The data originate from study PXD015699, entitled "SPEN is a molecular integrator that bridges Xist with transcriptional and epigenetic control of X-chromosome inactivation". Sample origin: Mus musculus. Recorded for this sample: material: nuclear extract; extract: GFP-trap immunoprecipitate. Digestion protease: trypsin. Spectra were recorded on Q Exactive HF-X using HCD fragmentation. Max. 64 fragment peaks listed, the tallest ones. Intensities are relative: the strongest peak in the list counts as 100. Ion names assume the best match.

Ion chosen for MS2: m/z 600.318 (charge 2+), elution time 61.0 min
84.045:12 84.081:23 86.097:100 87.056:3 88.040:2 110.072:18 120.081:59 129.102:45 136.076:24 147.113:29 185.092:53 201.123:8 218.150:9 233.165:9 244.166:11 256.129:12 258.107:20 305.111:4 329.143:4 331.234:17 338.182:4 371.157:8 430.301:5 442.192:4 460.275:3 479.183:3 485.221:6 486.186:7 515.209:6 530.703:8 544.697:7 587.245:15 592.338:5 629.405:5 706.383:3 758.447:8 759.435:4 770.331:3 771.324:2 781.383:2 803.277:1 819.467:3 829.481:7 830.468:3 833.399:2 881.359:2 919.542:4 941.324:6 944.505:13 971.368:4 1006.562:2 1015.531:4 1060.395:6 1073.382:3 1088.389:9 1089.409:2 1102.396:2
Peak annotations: 147.113 [y1] | 218.150 [y2] | 331.234 [y3] | 430.301 [y4] | 629.405 [y6] | 758.447 [y7] | 829.481 [y8] | 944.505 [y9] | 1015.531 [y10] | 185.092 [b2] | 256.129 [b3] | 371.157 [b4] | 442.192 [b5] | 770.331 [b8] | 129.102 [y1-H2O] | 201.123 [y2-NH3] | 258.107 [EQ internal] | 84.045 [imm. E-H2O] | 84.081 [imm. K-NH3] | 86.097 [imm. L/I] | 88.040 [imm. D]
Match: (+42.01)-AAADAEQAVLAK
Estimated confidence: 0.99
Theoretical neutral mass: 1198.6194 Da | Intensity explained: 60% | Source protein: Histone-lysine N-methyltransferase EHMT1 (Ehmt1, Q5DW34) | Residues: 2-13 | Organism: Mus musculus